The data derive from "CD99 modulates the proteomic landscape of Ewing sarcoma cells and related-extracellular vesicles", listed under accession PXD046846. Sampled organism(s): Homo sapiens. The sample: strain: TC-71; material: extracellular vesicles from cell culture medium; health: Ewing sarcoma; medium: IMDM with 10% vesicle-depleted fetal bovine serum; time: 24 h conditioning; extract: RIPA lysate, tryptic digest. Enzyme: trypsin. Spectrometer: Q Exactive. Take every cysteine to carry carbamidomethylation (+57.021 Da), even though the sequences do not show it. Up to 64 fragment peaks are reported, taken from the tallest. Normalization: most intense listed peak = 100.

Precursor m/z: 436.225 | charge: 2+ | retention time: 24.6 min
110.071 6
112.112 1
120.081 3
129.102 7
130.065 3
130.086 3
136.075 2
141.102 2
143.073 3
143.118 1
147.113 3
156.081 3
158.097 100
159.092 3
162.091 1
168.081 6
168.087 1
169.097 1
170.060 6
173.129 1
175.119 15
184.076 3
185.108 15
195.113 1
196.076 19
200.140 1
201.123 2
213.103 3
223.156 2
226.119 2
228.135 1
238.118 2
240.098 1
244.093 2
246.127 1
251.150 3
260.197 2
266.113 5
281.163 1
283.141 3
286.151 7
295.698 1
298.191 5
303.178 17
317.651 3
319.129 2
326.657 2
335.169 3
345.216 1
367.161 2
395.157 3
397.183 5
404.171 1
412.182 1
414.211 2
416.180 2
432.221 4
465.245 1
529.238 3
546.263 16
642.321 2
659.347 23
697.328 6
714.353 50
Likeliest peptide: [+26.0157]-WIADGQR 0.85
Modifications: an acetaldehyde adduct on the N-terminus
Calculated mass: 870.4348 Da
Bonds covered: 5 of 6
From protein: tRNA (guanine(10)-N(2))-methyltransferase TRMT11 (TRMT11, Q7Z4G4)
Location: 174-180
Precursor neutral mass: 870.435 Da
Residues the ladder does not order: D4-G5
Peak labels:
  159.092 imm. W
  175.119 y1
  185.108 a1
  213.103 b1
  238.118 y4++
  244.093 int ADG
  286.151 y2-NH3
  298.191 a2
  303.178 y2
  529.238 y5-NH3
  546.263 y5
  642.321 y6-NH3
  659.347 y6
  697.328 b6